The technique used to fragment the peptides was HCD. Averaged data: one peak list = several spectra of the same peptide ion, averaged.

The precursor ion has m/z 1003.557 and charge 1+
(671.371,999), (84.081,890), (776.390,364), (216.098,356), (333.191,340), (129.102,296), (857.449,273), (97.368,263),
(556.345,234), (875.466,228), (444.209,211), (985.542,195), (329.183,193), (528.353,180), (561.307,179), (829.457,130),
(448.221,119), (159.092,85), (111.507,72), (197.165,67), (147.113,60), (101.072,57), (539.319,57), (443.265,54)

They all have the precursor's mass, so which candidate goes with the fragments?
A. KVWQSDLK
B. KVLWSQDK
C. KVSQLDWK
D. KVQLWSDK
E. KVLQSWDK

Choice C (KVSQLDWK). Number of matched b and y ions: 4 for A, 4 for B, 10 for C, 4 for D and 6 for E.

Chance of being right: 0.99
Marked peaks: 84.08 imm(K-NH3), 101.07 imm(Q), 129.10 y1-H2O, 147.11 y1, 159.09 imm(W), 216.10 int(SQ), 329.18 int(SQL), 333.19 y2, 443.27 b4, 444.21 int(SQLD), 448.22 y3, 528.35 a5, 539.32 b5-NH3, 556.35 b5, 561.31 y4, 671.37 b6, 776.39 y6, 829.46 a7, 857.45 b7, 875.47 y7, 985.54 prec-H2O